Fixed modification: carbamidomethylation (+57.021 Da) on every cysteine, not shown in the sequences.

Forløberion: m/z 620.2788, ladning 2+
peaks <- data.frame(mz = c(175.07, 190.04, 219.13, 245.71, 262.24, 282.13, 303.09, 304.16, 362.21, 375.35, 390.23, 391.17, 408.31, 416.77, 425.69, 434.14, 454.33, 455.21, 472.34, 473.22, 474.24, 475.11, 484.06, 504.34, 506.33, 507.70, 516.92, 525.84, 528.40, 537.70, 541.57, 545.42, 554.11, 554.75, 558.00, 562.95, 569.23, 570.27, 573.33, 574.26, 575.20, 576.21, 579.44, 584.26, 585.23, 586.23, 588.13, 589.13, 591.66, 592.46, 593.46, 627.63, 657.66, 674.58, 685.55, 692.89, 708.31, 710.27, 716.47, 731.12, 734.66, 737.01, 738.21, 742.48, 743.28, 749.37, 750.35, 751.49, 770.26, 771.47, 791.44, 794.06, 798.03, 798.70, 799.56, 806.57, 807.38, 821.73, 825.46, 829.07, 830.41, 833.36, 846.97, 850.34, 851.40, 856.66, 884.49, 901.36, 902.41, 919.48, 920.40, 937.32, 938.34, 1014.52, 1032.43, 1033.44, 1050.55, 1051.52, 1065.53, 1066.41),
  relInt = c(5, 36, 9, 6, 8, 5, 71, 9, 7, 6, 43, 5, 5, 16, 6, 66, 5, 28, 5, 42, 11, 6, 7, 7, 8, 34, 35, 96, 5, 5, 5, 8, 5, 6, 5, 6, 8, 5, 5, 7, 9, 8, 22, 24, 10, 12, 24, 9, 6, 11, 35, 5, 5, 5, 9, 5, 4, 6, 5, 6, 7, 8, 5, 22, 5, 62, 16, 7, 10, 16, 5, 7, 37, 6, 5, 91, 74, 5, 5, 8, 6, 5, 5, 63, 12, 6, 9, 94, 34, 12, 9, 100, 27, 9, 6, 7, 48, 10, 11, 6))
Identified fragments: 175.07 (y1 +R) | 434.14 (y3 +MQ) | 749.37 (y5 +EW) | 850.34 (y6 +T) | 425.69 (y6^2) | 1050.55 (y8 +LS) | 525.84 (y8^2) | 190.04 (b1 +(+42.01)-M(+15.99)) | 390.23 (b3 +LS) | 1065.53 (b8) | 833.36 (y6-NH3) | 416.77 (y6-H2O^2) | 1032.43 (y8-H2O) | 1033.44 (y8-NH3) | 362.21 (a3) | 303.09 (y2 or b2) | 937.32 (y7 or b7) | 391.17 (b3 iso1) | 750.35 (y5 iso1) | 851.40 (y6 iso1) | 1051.52 (y8 iso1) | 1066.41 (b8 iso1)
Sequences that fit:
- (+42.01)-M(+15.99)LSTEWMQR [very strong]
Elemental formula: C52H82N14O17S2
Theoretical neutral mass: 1238.5424 Da
Share of listed intensity explained: 40%
Backbone bonds with an ion: 5 of 8
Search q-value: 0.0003
From protein: C2 domain-containing protein (TCDM_11424, V5B4V3)
Protein positions: 1-9
Measured neutral mass: 1238.543 Da

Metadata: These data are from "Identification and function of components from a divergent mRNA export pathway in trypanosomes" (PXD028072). Organism: Trypanosoma cruzi Dm28c. Recorded for this sample: strain: Dm28c; genotype: wild type. The protease used was trypsin. Instrument = LTQ Orbitrap XL ETD. Expect fragment mass errors of up to 0.5 m/z.